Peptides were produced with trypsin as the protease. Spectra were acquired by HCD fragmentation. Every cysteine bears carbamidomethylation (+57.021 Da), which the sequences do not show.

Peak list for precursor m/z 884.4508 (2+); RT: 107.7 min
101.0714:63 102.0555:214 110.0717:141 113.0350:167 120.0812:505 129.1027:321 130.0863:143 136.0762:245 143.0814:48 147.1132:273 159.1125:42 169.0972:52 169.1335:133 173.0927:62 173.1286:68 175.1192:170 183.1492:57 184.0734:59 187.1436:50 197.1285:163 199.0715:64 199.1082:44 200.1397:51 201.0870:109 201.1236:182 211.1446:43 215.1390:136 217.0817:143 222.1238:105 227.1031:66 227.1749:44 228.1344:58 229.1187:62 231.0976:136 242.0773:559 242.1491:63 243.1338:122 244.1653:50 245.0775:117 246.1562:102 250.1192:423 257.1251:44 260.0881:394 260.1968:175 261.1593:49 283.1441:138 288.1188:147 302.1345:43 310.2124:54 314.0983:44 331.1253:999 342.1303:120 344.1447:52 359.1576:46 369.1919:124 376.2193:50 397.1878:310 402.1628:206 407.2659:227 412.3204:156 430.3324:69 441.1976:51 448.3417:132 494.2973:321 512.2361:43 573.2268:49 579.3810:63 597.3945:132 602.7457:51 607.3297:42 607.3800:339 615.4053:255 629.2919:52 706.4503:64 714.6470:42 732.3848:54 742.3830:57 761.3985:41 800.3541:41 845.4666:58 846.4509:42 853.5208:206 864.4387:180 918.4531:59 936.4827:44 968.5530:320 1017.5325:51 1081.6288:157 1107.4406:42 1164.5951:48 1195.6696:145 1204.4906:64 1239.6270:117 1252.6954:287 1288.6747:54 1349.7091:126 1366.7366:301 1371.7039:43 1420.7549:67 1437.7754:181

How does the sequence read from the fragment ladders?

The 2+ precursor ion, m/z 884.4508, has neutral mass 1766.887 Da.

The y series is read from the C-terminus and starts from water plus a proton (19.018):
y1 147.1132: +128.0954 = K
y2 260.1968: +113.0836 = L/I
y3 407.2659: +147.0691 = F
y4 494.2973: +87.0314 = S
y5 607.3800: +113.0827 = L/I
y6 706.4503: +99.0703 = V
y7 853.5208: +147.0705 = F
y8 968.5530: +115.0322 = D
y9 1081.6288: +113.0758 = L/I
y10 1195.6696: +114.0408 = N
y11 1252.6954: +57.0258 = G
y12 1366.7366: +114.0412 = N
y13 1437.7754: +71.0388 = A
From: last y ion; to: whole peptide (MH+); difference: 330.12 = a gap that this step does not resolve

b ions: N-terminus first, starting mass one proton (1.007):
b2 260.0881: +259.0808 = perhaps C(+57.02) + V, or M + Q (order unknown)
b3 331.1253: +71.0372 = A
b4 402.1628: +71.0375 = A
b6 573.2268: +171.0640 = perhaps G + N (order unknown)
b8 800.3541: +227.1273 = perhaps A + R, or L/I + N, or Q + V (order unknown)

So far the sequence reads [259.0808]AANGNLDFVLSFLK, with masses in place of the unread parts. L = Leu or Ile.

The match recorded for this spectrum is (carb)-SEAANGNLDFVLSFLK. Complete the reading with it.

- (carb)-SE: calculated 259.080, observed 259.0808
Its calculated mass is 1766.884 Da, and the precursor gives 1766.887.

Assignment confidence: confident
Labelled peaks:
331.1253  b3
242.0773  b2-H2O
120.0812  imm. F
260.0881  b2
607.3800  y5
129.1027  y1-H2O
494.2973  y4
968.5530  y8
1366.7366  y12
1252.6954  y11
147.1132  y1
407.2659  y3
102.0555  imm. E
402.1628  b4
853.5208  y7
201.1236  internal LS
1437.7754  y13
260.1968  y2
1081.6288  y9
1195.6696  y10
130.0863  y1-NH3
1349.7091  y12-NH3
201.0870  internal EA
173.1286  internal LS-CO
1420.7549  y13-NH3
706.4503  y6
229.1187  internal LD
173.0927  internal EA-CO
228.1344  internal NL
200.1397  internal NL-CO
573.2268  b6
261.1593  internal FL
143.0814  internal AA
257.1251  internal AAN
800.3541  b8